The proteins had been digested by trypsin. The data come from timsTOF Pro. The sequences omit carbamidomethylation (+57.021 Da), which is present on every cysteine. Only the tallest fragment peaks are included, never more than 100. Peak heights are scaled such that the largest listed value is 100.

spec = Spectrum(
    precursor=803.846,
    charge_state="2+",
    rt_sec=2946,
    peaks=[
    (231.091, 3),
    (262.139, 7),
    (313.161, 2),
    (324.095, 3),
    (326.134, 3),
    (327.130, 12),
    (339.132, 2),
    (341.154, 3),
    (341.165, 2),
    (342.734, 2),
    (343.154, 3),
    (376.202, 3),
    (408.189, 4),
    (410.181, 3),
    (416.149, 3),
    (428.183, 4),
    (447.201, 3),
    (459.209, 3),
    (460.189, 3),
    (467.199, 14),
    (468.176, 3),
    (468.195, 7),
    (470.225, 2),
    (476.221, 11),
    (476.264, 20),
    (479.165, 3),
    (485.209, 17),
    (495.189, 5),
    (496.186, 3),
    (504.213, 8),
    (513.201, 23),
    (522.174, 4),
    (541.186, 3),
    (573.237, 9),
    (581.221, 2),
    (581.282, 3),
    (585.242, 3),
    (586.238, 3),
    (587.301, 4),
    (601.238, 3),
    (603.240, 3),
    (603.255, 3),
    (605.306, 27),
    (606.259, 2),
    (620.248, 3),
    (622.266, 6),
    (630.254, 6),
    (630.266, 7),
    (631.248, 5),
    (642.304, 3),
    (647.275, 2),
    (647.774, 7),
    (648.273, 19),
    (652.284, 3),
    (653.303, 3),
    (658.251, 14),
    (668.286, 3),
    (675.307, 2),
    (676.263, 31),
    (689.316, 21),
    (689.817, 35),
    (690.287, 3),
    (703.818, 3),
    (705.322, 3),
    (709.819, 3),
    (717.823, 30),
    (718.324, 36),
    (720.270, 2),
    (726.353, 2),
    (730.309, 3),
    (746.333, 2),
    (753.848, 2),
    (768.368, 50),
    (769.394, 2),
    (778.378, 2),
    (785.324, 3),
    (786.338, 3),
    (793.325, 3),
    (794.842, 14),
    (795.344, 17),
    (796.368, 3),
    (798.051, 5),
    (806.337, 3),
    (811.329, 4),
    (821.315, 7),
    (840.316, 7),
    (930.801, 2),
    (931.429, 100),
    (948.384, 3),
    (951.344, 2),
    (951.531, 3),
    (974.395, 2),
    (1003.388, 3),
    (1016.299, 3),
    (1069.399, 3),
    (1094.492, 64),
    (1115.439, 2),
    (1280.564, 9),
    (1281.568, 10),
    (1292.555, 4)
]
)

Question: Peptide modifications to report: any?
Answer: The answer is no.

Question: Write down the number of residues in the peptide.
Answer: 13 residues in total.

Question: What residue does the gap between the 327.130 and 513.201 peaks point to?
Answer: The gap equals 186.071 and corresponds to tryptophan (W), which has a residue mass of 186.079.

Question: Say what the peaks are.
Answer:
y2+ +DK: 262.139
y4+ +TI: 476.264
y5+ +E: 605.306
y6+ +Y: 768.368
y7+ +Y: 931.429
y8+ +Y: 1094.492
y9+ +W: 1280.564
y10++ +P: 689.316
y11++ +G: 717.823
b4+: 327.130
b5+ +W: 513.201
b6+ +Y: 676.263
y5-H2O+: 587.301
b5-H2O+: 495.189
b6-H2O+: 658.251
b7-H2O+: 821.315
a5+: 485.209
a6+: 648.273
parent-H2O++: 794.842
internal GPW: 341.154
y10++ isotope: 689.817
y11++ isotope: 718.324
parent-H2O++ isotope: 795.344
y9+ isotope: 1281.568

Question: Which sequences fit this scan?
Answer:
1. GDGPWYYYETIDK: secure